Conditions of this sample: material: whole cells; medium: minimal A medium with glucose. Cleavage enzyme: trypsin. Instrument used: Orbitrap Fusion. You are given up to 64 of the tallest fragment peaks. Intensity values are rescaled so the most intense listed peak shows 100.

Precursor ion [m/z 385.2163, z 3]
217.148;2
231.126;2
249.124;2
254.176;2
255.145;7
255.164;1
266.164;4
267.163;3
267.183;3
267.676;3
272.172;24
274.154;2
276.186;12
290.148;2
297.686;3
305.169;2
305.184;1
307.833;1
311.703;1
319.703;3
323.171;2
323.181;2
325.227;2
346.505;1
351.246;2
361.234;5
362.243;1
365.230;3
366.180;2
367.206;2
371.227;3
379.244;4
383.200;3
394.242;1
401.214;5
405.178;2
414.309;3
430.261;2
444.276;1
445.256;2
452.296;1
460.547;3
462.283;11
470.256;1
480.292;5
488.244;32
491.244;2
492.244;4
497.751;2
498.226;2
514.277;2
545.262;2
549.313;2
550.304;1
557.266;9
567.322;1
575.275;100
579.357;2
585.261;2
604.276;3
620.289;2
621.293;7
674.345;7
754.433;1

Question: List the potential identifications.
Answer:
1. HKLTVSSEPR (0.99)

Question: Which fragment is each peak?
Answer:
255.15 y2-NH3
266.16 b2
272.17 y2
351.25 a3
361.23 b3-H2O
379.24 b3
383.20 y3-H2O
401.21 y3
452.30 a4
462.28 b4-H2O
480.29 b4
488.24 y4
557.27 y5-H2O
575.28 y5
579.36 b5
674.35 y6